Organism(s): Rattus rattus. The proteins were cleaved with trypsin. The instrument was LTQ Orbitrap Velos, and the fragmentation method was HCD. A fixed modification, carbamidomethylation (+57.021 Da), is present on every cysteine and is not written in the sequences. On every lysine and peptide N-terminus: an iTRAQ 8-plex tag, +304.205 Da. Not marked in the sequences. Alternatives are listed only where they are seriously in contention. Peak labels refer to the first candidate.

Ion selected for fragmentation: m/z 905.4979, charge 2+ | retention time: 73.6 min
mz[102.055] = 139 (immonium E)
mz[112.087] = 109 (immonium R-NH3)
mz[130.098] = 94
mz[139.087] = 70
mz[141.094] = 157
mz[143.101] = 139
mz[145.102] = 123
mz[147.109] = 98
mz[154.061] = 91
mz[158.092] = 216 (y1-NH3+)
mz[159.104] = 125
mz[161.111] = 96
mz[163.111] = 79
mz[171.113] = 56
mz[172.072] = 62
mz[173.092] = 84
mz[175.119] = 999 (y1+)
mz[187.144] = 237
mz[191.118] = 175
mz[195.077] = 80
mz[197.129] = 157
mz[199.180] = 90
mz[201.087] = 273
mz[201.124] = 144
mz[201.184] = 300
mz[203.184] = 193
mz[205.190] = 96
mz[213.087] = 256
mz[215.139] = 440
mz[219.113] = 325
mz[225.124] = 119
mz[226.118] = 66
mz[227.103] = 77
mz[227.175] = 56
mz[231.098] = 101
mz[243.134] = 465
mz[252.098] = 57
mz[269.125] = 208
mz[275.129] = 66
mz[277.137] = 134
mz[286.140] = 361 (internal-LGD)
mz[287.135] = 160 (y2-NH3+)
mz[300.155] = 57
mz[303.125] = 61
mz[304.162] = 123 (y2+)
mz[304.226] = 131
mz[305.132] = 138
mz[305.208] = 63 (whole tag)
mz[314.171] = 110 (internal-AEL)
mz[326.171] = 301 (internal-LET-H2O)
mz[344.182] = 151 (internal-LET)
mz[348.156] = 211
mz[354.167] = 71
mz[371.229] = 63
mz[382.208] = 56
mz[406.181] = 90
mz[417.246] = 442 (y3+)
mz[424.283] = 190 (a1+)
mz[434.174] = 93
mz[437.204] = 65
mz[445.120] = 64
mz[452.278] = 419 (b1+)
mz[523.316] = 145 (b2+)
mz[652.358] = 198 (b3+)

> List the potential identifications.
FAELETILGDIER - 99%

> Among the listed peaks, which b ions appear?
b1, b2 and b3.

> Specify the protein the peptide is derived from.
Crooked neck-like protein 1 (Crnkl1, P63155, Rattus norvegicus), residues 485 to 497; it is shared, with other genes numbering 1.

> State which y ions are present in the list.
y1, y2 and y3.

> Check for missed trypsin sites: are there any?
None present.